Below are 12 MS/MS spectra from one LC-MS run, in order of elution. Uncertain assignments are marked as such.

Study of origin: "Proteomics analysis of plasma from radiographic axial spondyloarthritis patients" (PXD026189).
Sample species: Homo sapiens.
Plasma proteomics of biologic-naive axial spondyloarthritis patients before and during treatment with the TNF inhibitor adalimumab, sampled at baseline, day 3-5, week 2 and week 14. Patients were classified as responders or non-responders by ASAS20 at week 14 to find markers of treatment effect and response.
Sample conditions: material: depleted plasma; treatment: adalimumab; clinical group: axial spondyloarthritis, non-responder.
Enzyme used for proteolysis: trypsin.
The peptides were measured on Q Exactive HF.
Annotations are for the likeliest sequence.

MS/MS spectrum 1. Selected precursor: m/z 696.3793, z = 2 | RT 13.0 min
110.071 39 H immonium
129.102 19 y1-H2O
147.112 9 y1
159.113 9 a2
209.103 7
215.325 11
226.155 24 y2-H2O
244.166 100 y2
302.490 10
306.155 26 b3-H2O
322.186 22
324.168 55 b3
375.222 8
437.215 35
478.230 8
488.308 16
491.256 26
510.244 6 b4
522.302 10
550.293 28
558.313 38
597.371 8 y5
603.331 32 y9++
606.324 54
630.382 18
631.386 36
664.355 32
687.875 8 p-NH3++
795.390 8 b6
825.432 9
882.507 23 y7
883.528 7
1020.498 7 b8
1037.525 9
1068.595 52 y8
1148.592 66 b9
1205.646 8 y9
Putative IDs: {"SVHWERPQKPK": "99%"}
Chemical formula: C63H98N20O16; Precursor mass error: -2.1 ppm; Order not fixed by the main ion series: S1-V2, E5-R6, P7-Q8

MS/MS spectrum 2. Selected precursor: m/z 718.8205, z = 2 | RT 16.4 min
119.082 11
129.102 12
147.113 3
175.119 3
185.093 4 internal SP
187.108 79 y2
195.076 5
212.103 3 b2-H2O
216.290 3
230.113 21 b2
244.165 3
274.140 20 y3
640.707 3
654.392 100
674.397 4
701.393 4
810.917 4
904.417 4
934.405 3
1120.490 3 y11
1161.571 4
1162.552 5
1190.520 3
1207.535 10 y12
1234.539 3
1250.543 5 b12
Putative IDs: {"TQSSDGKAQMQ[Deamidated]SPA": "40%", "TQSSDGKAQ[Deamidated]MQSPA": "35%"}

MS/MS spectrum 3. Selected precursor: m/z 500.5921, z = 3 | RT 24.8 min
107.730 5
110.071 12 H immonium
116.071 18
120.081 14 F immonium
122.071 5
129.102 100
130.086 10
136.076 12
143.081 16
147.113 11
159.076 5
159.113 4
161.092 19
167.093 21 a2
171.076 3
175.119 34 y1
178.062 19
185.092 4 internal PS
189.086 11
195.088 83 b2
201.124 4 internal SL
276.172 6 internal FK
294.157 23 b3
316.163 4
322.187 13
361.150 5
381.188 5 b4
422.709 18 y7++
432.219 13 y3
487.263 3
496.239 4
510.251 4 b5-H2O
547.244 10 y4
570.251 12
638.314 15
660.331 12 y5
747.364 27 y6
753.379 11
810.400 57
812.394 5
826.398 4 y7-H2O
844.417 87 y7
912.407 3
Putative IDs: {"GHVSFKPSLDQQ[Deamidated]R": "55%", "GHVSFKPSLDQ[Deamidated]QR": "45%"}

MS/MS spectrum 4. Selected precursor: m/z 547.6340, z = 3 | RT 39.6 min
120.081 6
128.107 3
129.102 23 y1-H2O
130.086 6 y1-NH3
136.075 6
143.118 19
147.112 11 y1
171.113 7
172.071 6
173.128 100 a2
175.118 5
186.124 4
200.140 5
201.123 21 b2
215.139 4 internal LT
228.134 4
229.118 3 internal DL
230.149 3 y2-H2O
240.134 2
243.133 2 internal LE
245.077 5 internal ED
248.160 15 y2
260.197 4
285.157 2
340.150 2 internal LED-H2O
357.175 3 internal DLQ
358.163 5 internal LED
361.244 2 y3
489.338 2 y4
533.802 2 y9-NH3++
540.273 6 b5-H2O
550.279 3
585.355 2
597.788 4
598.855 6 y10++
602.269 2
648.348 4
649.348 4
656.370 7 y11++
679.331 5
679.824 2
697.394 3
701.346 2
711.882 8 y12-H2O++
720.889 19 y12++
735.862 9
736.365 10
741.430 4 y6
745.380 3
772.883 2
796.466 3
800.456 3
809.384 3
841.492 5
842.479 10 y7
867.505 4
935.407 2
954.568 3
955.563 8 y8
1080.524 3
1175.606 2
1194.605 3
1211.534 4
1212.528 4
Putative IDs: {"SLEDLQLTHN[Deamidated]KITK": "90%"}
Chemical formula: C71H121N19O25; Precursor mass error: +1.3 ppm; Order not fixed by the main ion series: S1-L2, L5-Q6, H9-N10

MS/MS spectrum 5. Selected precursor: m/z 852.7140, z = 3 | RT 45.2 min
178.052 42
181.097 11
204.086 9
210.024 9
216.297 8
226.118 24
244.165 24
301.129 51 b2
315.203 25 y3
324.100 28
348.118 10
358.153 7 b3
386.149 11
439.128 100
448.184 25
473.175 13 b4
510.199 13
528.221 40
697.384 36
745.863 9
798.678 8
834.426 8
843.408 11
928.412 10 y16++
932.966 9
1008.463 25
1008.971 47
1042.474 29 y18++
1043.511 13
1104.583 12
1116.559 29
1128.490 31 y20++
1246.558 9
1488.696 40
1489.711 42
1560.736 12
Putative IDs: {"YHGDPMPC[Carbamidomethyl]PKEDTPN[Deamidated]SVWEPAK": "45%"}

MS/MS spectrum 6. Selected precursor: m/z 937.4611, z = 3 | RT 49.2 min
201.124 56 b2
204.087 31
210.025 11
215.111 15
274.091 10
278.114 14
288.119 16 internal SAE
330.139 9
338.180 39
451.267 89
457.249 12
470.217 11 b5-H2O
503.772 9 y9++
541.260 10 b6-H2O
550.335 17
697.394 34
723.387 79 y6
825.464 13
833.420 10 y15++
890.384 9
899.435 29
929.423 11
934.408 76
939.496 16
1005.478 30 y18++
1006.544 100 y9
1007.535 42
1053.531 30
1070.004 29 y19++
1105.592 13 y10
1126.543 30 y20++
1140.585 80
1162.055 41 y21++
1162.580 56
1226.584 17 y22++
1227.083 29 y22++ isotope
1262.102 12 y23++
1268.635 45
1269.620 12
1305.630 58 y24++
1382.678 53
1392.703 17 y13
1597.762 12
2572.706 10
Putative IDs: {"TVSAEALESQELC[Carbamidomethyl]GTEVPSVPEHGRK": "90%"}
Chemical formula: C117H192N34O44S; Precursor mass error: +2.2 ppm; Order not fixed by the main ion series: T1-V2, S9-E11, L12-C13, G14-E16, P18-V20, P21-K26

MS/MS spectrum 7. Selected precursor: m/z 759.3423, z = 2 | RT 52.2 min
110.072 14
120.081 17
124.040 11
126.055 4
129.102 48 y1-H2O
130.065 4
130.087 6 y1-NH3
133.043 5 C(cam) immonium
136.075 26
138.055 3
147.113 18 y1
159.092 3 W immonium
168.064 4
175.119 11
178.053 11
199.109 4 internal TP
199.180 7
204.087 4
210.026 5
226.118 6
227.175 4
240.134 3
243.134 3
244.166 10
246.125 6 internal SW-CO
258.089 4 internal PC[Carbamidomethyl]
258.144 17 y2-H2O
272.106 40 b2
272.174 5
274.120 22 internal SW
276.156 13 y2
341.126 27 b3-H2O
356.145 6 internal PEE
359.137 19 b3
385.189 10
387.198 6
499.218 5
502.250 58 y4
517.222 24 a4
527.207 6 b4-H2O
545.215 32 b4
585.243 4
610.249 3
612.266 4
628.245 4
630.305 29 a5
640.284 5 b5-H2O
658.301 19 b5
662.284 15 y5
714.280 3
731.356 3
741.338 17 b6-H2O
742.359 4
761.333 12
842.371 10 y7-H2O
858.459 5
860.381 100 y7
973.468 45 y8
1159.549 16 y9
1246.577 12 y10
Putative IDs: {"C[Pyro-carbamidomethyl]KSWITPC[Carbamidomethyl]PEEK": "75%"}

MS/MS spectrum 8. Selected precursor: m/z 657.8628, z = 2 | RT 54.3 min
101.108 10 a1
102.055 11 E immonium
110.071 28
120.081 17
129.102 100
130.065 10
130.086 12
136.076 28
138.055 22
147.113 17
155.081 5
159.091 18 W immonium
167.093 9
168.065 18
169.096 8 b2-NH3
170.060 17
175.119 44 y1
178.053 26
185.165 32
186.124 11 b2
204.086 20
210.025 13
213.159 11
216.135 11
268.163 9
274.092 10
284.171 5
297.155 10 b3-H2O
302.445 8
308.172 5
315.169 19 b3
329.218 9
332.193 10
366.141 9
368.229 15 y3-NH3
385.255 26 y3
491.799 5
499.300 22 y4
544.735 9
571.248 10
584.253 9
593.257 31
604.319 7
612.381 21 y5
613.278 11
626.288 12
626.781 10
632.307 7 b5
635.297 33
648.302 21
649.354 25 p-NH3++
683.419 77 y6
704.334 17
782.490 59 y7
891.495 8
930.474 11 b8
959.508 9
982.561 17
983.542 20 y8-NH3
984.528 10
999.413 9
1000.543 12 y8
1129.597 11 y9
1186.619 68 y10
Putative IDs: {"KGEW[Dioxidation]VALNPLR": "90%"}
Chemical formula: C59H95N17O17; Precursor mass error: +1.4 ppm; Order not fixed by the main ion series: P9-L10

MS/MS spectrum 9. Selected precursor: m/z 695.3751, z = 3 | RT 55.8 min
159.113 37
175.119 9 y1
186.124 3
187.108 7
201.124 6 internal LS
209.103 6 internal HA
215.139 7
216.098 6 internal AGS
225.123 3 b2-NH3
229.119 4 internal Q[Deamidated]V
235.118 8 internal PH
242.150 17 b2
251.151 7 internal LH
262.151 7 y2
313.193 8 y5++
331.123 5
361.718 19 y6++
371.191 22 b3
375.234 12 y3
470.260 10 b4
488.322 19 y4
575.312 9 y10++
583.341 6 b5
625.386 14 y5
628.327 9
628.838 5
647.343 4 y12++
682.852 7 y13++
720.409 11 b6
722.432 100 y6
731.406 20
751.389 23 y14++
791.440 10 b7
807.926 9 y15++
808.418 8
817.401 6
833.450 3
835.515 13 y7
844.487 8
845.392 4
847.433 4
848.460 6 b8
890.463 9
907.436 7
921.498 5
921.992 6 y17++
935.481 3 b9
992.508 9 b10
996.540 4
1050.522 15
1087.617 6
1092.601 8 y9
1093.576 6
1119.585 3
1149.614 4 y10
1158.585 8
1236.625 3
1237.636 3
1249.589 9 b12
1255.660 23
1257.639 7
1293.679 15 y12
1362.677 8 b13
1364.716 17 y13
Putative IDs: {"LQQ[Deamidated]VLHAGSGPC[Carbamidomethyl]LPHLLSR": "98%"}
Chemical formula: C91H150N28O26S; Precursor mass error: +1.8 ppm; Order not fixed by the main ion series: L1-Q2, P11-C12

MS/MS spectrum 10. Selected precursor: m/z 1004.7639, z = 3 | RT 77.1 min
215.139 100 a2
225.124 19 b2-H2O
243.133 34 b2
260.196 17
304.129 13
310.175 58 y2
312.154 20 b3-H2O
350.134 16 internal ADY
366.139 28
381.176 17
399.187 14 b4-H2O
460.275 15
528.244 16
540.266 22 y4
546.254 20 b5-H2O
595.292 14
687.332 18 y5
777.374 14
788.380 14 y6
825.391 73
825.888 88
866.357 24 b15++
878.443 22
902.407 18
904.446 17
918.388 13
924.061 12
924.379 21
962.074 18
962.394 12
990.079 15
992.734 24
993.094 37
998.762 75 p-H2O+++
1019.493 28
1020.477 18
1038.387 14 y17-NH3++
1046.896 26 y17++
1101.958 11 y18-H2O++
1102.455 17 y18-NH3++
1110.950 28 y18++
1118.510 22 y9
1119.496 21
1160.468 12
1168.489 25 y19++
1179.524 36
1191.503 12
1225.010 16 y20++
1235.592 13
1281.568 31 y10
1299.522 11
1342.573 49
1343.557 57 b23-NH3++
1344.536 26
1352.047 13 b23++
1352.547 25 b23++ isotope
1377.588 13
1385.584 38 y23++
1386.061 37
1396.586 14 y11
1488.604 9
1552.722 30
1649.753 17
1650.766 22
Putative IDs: {"ELSSFIDKGQELC[Carbamidomethyl]ADYSENTFTEYK plus a calcium ion in place of two protons (+37.947 Da), site not determined": "90%"}

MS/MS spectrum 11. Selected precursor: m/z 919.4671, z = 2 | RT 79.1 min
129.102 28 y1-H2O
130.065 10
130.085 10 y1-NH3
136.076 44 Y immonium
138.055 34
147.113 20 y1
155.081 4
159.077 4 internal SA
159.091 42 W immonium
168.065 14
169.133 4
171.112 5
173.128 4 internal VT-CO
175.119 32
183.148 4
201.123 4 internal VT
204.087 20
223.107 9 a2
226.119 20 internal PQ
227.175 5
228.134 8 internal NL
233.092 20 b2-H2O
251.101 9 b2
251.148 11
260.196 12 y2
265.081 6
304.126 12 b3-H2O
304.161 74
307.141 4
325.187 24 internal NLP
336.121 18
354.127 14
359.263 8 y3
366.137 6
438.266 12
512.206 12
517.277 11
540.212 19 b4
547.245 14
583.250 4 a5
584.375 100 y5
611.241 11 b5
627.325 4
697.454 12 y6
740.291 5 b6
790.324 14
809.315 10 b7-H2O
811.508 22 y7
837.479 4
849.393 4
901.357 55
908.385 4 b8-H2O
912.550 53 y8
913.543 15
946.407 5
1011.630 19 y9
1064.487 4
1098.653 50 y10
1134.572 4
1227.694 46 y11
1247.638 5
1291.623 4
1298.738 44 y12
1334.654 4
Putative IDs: {"YSAW[Dioxidation]AESVTNLPQVIK": "35%"}

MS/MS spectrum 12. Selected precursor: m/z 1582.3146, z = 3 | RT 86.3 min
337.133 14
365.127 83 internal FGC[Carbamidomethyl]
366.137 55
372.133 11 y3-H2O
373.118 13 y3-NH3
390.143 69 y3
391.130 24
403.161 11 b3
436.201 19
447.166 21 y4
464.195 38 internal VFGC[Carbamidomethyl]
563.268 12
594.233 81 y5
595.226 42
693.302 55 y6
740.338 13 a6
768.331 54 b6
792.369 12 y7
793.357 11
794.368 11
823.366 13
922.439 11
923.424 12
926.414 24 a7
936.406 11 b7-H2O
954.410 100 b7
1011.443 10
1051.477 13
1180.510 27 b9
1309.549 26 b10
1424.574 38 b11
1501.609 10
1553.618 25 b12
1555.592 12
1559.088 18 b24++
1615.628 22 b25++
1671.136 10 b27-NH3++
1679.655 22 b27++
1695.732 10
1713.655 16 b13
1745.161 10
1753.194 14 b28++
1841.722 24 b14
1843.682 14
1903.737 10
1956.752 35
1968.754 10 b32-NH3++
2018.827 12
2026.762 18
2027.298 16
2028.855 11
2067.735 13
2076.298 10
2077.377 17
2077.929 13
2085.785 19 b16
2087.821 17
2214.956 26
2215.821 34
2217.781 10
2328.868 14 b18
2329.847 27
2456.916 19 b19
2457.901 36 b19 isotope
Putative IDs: {"DTWVEHWPEEDEC[Carbamidomethyl]QDEENQKQC[Carbamidomethyl]Q[Deamidated]DLGAFTESMVVFGC[Carbamidomethyl]PN": "55%", "DTWVEHWPEEDEC[Carbamidomethyl]QDEEN[Deamidated]QKQC[Carbamidomethyl]QDLGAFTESMVVFGC[Carbamidomethyl]PN": "15%", "DTWVEHWPEEDEC[Carbamidomethyl]QDEENQ[Deamidated]KQC[Carbamidomethyl]QDLGAFTESMVVFGC[Carbamidomethyl]PN": "15%", "DTWVEHWPEEDEC[Carbamidomethyl]QDEENQKQ[Deamidated]C[Carbamidomethyl]QDLGAFTESMVVFGC[Carbamidomethyl]PN": "10%"}